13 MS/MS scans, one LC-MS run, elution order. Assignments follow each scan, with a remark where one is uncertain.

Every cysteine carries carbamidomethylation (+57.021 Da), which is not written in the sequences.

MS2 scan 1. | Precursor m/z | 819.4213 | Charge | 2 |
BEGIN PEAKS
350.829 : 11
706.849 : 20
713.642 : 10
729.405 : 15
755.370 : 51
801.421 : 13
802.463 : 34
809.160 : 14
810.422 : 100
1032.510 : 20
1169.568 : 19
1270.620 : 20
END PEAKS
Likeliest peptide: KPAATHTSDAAVANAGR
Certainty: 90%
Also possible: nothing close
Molecular formula: C67H112N24O24; Calculated mass: 1636.8281 Da; Share of listed intensity explained: 75%; Residues the ladder does not order: T7-D9, A10-R17
Annotated peaks: 729.41 -> y8, 1032.51 -> y11, 1169.57 -> y12, 1270.62 -> y13, 706.85 -> y15 2+, 755.37 -> y16 2+, 810.42 -> precursor-H2O 2+

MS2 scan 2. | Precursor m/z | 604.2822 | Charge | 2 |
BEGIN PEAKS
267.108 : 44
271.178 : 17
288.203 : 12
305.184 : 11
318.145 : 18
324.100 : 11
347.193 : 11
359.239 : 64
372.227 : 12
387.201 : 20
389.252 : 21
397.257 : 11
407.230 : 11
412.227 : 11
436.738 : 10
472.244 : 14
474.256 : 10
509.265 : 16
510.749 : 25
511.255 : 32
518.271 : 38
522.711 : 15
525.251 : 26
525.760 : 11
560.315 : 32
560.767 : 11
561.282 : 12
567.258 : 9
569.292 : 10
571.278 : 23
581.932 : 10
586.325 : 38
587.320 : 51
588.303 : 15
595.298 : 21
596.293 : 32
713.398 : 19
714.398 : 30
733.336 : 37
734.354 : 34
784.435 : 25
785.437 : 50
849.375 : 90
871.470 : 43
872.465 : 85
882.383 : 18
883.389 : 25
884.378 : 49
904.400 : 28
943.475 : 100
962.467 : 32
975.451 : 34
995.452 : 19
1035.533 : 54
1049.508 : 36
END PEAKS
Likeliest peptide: SASIDYSHAEK
Certainty: 99%
Also possible: nothing close
Molecular formula: C51H78N14O20; Calculated mass: 1206.5517 Da; Share of listed intensity explained: 17%; Residues the ladder does not order: S7-H8, A9-K11
Annotated peaks: 347.19 -> y3, 571.28 -> y5, 734.35 -> y6, 849.38 -> y7, 962.47 -> y8, 1049.51 -> y9, 525.25 -> y9 2+, 560.77 -> y10 2+
Probable second peptide in the scan: ATYSATNTHLK, charge 2, m/z 603.81; its peaks: 397.26 -> y3, 713.40 -> y6, 784.44 -> y7, 871.47 -> y8

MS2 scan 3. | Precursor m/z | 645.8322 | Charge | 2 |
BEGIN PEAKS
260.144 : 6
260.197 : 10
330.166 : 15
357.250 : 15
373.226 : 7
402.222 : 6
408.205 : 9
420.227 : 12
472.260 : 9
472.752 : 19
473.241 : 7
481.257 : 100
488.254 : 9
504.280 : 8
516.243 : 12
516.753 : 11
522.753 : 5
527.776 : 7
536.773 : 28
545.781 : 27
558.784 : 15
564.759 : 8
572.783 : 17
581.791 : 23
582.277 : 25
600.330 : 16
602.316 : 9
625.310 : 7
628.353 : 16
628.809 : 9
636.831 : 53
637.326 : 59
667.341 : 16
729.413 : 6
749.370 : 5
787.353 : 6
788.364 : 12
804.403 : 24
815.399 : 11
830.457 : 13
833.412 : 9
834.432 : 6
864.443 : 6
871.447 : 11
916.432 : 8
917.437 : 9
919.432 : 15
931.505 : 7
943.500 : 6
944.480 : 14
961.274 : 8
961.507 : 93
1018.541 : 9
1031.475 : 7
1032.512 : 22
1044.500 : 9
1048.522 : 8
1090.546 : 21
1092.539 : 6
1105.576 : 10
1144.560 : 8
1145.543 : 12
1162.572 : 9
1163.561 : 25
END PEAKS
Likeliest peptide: SLEPCRKCLK
Certainty: 90%
Also possible: nothing close
Molecular formula: C53H95N17O16S2; Calculated mass: 1289.6584 Da; Share of listed intensity explained: 50%; Residues the ladder does not order: P4-K7
Annotated peaks: 260.20 -> y2, 420.23 -> y3, 961.51 -> y7, 481.26 -> y7 2+, 1090.55 -> y8, 545.78 -> y8 2+, 602.32 -> y9 2+, 330.17 -> b3, 871.45 -> b7, 1031.48 -> b8, 516.24 -> b8 2+, 1144.56 -> b9, 572.78 -> b9 2+, 944.48 -> y7-NH3, 536.77 -> y8-H2O 2+, 636.83 -> precursor-H2O 2+, 637.33 -> precursor-NH3 2+, 815.40 -> internal PCRKCL

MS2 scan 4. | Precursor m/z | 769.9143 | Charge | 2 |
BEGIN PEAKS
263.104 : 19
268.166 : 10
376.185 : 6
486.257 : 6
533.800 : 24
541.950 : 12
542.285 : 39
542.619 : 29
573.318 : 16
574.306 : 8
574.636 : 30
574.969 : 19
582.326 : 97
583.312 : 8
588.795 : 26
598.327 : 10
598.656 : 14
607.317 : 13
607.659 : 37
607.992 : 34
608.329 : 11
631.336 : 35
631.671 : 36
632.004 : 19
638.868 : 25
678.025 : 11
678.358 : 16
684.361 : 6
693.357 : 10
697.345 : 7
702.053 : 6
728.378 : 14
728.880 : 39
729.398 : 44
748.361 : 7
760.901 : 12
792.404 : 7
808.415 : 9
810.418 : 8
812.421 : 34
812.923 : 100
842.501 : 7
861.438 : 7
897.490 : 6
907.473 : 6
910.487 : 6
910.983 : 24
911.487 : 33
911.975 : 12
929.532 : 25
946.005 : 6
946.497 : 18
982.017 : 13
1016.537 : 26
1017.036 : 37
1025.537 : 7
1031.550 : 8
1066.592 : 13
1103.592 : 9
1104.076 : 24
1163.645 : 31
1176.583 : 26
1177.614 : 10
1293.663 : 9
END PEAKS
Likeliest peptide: FDIPHSLPKEEVK
Certainty: 99%
Also possible: nothing close
Molecular formula: C71H111N17O21; Calculated mass: 1537.8140 Da; Share of listed intensity explained: 23%; Residues the ladder does not order: F1-D2, K9-K13
Annotated peaks: 842.50 -> y7, 929.53 -> y8, 1066.59 -> y9, 533.80 -> y9 2+, 1163.65 -> y10, 582.33 -> y10 2+, 638.87 -> y11 2+, 263.10 -> b2, 376.19 -> b3, 810.42 -> b7, 907.47 -> b8, 486.26 -> y4-H2O, 573.32 -> y10-H2O 2+, 792.40 -> b7-H2O, 583.31 -> internal PKEEV

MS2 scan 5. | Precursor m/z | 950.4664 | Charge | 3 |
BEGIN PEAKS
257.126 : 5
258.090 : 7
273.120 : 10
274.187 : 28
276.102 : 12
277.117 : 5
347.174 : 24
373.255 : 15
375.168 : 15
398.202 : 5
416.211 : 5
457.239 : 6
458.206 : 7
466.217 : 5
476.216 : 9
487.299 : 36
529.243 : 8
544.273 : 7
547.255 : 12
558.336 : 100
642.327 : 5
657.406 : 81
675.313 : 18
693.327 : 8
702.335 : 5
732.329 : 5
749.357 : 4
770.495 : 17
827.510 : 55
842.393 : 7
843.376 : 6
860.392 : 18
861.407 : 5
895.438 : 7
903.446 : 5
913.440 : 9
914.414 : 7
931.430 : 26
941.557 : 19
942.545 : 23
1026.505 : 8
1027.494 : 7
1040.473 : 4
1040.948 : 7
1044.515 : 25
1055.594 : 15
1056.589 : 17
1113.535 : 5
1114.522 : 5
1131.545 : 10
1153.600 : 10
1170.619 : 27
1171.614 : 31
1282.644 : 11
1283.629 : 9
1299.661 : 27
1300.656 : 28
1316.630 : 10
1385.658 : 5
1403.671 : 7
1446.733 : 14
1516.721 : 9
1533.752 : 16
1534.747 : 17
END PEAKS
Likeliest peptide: MSGVTAQGQALSGQSFEDNNGLVANVVR
Certainty: 99%
Also possible: nothing close
Molecular formula: C118H193N37O43S; Calculated mass: 2848.3774 Da; Share of listed intensity explained: 88%; Residues the ladder does not order: M1-G3, G13-Q14, V27-R28
Annotated peaks: 274.19 -> y2, 373.26 -> y3, 487.30 -> y4, 558.34 -> y5, 657.41 -> y6, 770.50 -> y7, 827.51 -> y8, 941.56 -> y9, 1055.59 -> y10, 1170.62 -> y11, 1299.66 -> y12, 1446.73 -> y13, 1533.75 -> y14, 903.45 -> y17 2+, 276.10 -> b3, 375.17 -> b4, 476.22 -> b5, 547.26 -> b6, 675.31 -> b7, 732.33 -> b8, 860.39 -> b9, 931.43 -> b10, 1044.52 -> b11, 1131.55 -> b12, 1316.63 -> b14, 1403.67 -> b15, 1153.60 -> y11-NH3, 1282.64 -> y12-NH3, 1516.72 -> y14-NH3, 258.09 -> b3-H2O, 458.21 -> b5-H2O, 529.24 -> b6-H2O, 842.39 -> b9-H2O, 843.38 -> b9-NH3, 914.41 -> b10-NH3, 1026.51 -> b11-H2O, 1027.49 -> b11-NH3, 1113.54 -> b12-H2O, 1114.52 -> b12-NH3, 1385.66 -> b15-H2O, 347.17 -> a4, 257.13 -> internal AQG, 273.12 -> internal SGQ, 277.12 -> internal FE, 1056.59 -> y10 iso1, 1171.61 -> y11 iso1, 1300.66 -> y12 iso1, 1534.75 -> y14 iso1

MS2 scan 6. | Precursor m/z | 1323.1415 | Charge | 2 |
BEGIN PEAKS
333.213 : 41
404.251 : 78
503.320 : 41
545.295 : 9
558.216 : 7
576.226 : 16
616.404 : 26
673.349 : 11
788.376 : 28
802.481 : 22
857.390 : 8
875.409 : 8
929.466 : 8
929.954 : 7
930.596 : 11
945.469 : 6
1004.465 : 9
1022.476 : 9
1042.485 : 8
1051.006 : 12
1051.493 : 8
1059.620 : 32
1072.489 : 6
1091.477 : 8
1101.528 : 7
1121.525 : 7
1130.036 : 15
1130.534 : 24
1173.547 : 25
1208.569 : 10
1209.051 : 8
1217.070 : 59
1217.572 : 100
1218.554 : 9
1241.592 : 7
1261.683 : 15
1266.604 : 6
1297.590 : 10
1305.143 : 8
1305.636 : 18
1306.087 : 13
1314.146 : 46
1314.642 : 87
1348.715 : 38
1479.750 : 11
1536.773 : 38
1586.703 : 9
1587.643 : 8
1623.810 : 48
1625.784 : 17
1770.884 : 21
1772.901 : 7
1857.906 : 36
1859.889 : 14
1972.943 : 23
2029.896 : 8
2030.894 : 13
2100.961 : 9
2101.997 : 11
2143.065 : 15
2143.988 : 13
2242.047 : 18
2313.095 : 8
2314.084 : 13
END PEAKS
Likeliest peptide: LVSSGTQDSFSGMSSDEKWLVASVK
Certainty: 99%
Also possible: nothing close
Molecular formula: C114H181N29O41S; Calculated mass: 2644.2690 Da; Share of listed intensity explained: 83%; Residues the ladder does not order: S15-D16, E17-K18, S23-K25
Annotated peaks: 333.21 -> y3, 404.25 -> y4, 503.32 -> y5, 616.40 -> y6, 802.48 -> y7, 1059.62 -> y9, 1261.68 -> y11, 1348.72 -> y12, 1479.75 -> y13, 1536.77 -> y14, 1623.81 -> y15, 1770.88 -> y16, 1857.91 -> y17, 929.47 -> y17 2+, 1972.94 -> y18, 2100.96 -> y19, 1051.01 -> y19 2+, 1101.53 -> y20 2+, 1130.04 -> y21 2+, 1173.55 -> y22 2+, 1217.07 -> y23 2+, 1266.60 -> y24 2+, 545.30 -> b6, 673.35 -> b7, 788.38 -> b8, 875.41 -> b9, 1022.48 -> b10, 1297.59 -> b13, 2029.90 -> b19, 2242.05 -> b21, 1121.53 -> b21 2+, 2313.10 -> b22, 1042.49 -> y19-NH3 2+, 1208.57 -> y23-NH3 2+, 857.39 -> b9-H2O, 1004.47 -> b10-H2O, 1241.59 -> b24-NH3 2+, 1314.15 -> precursor-H2O 2+, 1314.64 -> precursor-NH3 2+, 1130.53 -> y21 2+ iso1, 1217.57 -> y23 2+ iso1, 2030.89 -> b19 iso1, 2314.08 -> b22 iso1

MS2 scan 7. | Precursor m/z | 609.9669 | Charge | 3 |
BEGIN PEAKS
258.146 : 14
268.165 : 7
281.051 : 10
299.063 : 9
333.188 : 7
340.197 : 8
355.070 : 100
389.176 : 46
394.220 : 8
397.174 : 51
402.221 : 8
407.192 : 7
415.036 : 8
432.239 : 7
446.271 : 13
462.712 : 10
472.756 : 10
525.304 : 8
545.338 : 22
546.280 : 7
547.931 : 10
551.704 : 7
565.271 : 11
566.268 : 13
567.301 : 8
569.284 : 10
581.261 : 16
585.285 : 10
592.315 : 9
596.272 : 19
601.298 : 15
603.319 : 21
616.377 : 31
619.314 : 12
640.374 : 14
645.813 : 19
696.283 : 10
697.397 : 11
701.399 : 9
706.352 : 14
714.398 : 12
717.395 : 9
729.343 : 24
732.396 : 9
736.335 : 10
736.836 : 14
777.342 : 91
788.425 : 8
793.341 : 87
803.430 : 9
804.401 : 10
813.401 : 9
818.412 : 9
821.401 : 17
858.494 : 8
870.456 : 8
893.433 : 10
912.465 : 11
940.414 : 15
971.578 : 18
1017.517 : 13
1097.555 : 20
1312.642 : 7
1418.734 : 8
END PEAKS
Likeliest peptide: ITM(+15.99)SLGIATFPDSAMEK
Certainty: 80%
Also possible: ITMSLGIATFPDSAM(+15.99)EK 5%
The peaks do not settle the modification site.
Annotated peaks for the first candidate: 407.19 -> y3, 565.27 -> y5, 777.34 -> y7, 389.18 -> y7 2+, 462.71 -> y8 2+, 619.31 -> b6, 732.40 -> b7, 803.43 -> b8, 258.15 -> y2-H2O, 601.30 -> b6-H2O, 714.40 -> b7-H2O

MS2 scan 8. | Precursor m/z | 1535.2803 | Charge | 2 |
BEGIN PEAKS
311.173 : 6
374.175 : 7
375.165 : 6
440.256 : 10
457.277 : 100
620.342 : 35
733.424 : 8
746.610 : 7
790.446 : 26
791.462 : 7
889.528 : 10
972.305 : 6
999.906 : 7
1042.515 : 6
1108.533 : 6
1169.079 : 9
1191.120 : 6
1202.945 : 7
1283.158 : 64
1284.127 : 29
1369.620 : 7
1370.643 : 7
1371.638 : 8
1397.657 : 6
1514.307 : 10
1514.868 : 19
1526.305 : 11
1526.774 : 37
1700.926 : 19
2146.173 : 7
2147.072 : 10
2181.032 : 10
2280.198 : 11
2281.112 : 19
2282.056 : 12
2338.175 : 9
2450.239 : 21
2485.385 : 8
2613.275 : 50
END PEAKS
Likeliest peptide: IYLDGQAYTTQDADRIEQVVGLYPNVK
Certainty: 90%
Also possible: nothing close
Molecular formula: C137H213N35O45; Calculated mass: 3068.5455 Da; Share of listed intensity explained: 70%; Residues the ladder does not order: I1-D4, G5-D12, A13-D14, R15-V19, P24-K27
Annotated peaks: 457.28 -> y4, 620.34 -> y5, 733.42 -> y6, 790.45 -> y7, 889.53 -> y8, 1514.87 -> y13, 1700.93 -> y15, 1283.16 -> y23 2+, 1369.62 -> b12, 2181.03 -> b19, 1169.08 -> b21 2+, 2450.24 -> b22, 2613.28 -> b23, 440.26 -> y4-NH3, 1108.53 -> b10-H2O, 1526.31 -> precursor-H2O 2+, 1526.77 -> precursor-NH3 2+, 311.17 -> internal PNV, 375.17 -> internal YPN

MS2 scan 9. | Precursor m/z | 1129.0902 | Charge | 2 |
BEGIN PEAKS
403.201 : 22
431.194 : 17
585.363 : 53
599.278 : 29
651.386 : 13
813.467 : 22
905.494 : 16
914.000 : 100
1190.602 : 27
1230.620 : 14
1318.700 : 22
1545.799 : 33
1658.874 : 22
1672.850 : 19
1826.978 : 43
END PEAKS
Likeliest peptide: (-17.03)-QYGVPAINLKDFDVEPDIIK
Certainty: 90%
Also possible: nothing close
Molecular formula: C105H161N23O32; Calculated mass: 2256.1678 Da; Share of listed intensity explained: 94%; Residues the ladder does not order: Q1-V4, P5-A6, N8-L9, D11-D13, V14-E15, P16-K20
Annotated peaks: 585.36 -> y5, 813.47 -> y7, 1190.60 -> y10, 1318.70 -> y11, 1545.80 -> y13, 1658.87 -> y14, 1826.98 -> y16, 914.00 -> y16 2+, 431.19 -> b4, 599.28 -> b6, 1672.85 -> b15, 905.49 -> y16-NH3 2+, 403.20 -> a4

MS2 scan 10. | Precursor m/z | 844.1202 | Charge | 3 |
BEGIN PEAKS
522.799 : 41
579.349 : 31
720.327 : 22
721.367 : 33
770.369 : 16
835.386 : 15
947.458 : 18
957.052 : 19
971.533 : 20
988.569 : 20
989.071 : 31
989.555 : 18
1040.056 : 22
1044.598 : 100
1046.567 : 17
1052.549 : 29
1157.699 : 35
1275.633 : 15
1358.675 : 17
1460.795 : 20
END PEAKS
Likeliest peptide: GSM(+15.99)SEIVNIVGGGGVLPLITSEVASK
Certainty: 60%
Also possible: anything else 40%
Annotated peaks: 721.37 -> y7, 1044.60 -> y10, 522.80 -> y10 2+, 1157.70 -> y11, 579.35 -> y11 2+, 720.33 -> b7, 947.46 -> b9, 770.37 -> b8-CH4SO

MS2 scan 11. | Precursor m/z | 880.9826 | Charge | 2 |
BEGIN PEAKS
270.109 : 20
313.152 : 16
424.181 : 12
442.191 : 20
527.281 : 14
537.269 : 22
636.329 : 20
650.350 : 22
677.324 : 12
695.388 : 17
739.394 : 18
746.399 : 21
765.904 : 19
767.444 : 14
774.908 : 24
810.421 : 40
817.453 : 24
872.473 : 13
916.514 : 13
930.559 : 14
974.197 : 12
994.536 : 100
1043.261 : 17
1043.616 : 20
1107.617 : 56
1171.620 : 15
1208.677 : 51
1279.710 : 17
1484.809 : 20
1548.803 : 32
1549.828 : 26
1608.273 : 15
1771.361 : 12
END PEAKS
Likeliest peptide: VIGPDATILADFM(+15.99)LIR
Certainty: 99%
Also possible: nothing close
Molecular formula: C80H133N19O23S; Calculated mass: 1759.9542 Da; Share of listed intensity explained: 64%; Residues the ladder does not order: V1-I2, P4-D5, L9-A10, F12-R16
Annotated peaks: 695.39 -> y5, 810.42 -> y6, 994.54 -> y8, 1107.62 -> y9, 1208.68 -> y10, 1279.71 -> y11, 746.40 -> y13 2+, 1548.80 -> y14, 774.91 -> y14 2+, 767.44 -> b8, 817.45 -> y7-CH4SO, 1484.81 -> y14-CH4SO, 765.90 -> y14-H2O 2+, 636.33 -> b7-H2O, 872.47 -> precursor-NH3 2+, 270.11 -> internal GPD

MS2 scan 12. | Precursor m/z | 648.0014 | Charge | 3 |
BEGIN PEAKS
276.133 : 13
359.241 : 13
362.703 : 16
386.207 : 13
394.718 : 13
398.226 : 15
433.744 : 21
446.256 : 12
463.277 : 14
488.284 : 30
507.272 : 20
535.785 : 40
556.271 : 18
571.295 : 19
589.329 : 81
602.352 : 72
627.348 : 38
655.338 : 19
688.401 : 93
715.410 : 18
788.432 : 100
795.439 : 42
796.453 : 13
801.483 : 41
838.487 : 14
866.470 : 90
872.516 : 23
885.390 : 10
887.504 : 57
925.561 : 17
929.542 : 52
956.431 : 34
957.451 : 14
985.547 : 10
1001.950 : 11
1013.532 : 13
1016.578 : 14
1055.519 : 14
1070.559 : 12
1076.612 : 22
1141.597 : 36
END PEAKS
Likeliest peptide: DLQQAVDDAVVWGVLDAK
Certainty: 90%
Also possible: nothing close
Molecular formula: C86H136N22O29; Calculated mass: 1940.9844 Da; Share of listed intensity explained: 30%; Residues the ladder does not order: D1-A5, G13-V14, L15-K18
Annotated peaks: 446.26 -> y4, 602.35 -> y6, 788.43 -> y7, 394.72 -> y7 2+, 887.50 -> y8, 556.27 -> b5, 655.34 -> b6, 885.39 -> b8, 956.43 -> b9, 1055.52 -> b10, 386.21 -> y7-NH3 2+
Probable second peptide in the scan: RIDIEPAAFGALVTELAR, charge 3, m/z 648.03; its peaks: 359.24 -> y3, 488.28 -> y4, 589.33 -> y5, 627.35 -> b5, 688.40 -> y6, 795.44 -> b7, 801.48 -> y7, 866.47 -> b8, 872.52 -> y8, 929.54 -> y9, 1070.56 -> b10, 1076.61 -> y10, 1141.60 -> b11

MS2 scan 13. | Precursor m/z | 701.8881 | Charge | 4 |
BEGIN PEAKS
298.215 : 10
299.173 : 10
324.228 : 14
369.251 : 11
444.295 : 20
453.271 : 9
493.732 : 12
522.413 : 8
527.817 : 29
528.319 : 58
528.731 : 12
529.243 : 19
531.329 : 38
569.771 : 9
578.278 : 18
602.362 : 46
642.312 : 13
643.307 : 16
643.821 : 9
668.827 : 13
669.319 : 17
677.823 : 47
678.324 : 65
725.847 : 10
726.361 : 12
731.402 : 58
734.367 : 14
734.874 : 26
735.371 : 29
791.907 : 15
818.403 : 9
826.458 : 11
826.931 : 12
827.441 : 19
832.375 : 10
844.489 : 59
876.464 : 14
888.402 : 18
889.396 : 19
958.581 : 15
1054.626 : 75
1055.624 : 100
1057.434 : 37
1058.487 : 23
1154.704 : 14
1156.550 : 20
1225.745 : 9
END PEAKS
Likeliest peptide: GVTHYEGSGPAVQALLAVPILEASGLVR
Certainty: 90%
Also possible: nothing close
Molecular formula: C126H206N34O38; Calculated mass: 2803.5232 Da; Share of listed intensity explained: 51%; Residues the ladder does not order: G1-V12, L16-V18, P19-I20, G25-R28
Annotated peaks: 444.30 -> y4, 531.33 -> y5, 602.36 -> y6, 731.40 -> y7, 844.49 -> y8, 1054.63 -> y10, 527.82 -> y10 2+, 578.28 -> b12 2+, 642.31 -> b13 2+, 677.82 -> b14 2+, 734.37 -> b15 2+, 668.83 -> b14-H2O 2+, 669.32 -> b14-NH3 2+, 725.85 -> b15-NH3 2+, 298.22 -> internal ALL, 299.17 -> internal AVQ, 324.23 -> internal PIL, 369.25 -> internal ALLA, 453.27 -> internal PILE, 678.32 -> b14 2+ iso1

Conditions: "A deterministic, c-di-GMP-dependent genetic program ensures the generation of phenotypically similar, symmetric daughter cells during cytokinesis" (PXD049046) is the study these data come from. The sample is from Myxococcus xanthus. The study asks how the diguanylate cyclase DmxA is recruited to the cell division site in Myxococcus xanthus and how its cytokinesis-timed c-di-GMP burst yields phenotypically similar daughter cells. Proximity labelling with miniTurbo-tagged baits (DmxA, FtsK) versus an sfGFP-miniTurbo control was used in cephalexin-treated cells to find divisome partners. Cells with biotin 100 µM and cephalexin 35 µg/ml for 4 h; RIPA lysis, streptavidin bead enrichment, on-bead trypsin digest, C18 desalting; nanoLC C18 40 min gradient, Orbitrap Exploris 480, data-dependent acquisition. Sample conditions: material: cells; treatment: biotin 100 µM and cephalexin 35 µg/ml; time: 4 h; medium: 1% CTT liquid medium; extract: streptavidin enrichment of biotinylated proteins, on-bead tryptic digest. Protease used: trypsin. Run on Orbitrap Exploris 480, fragmented with HCD.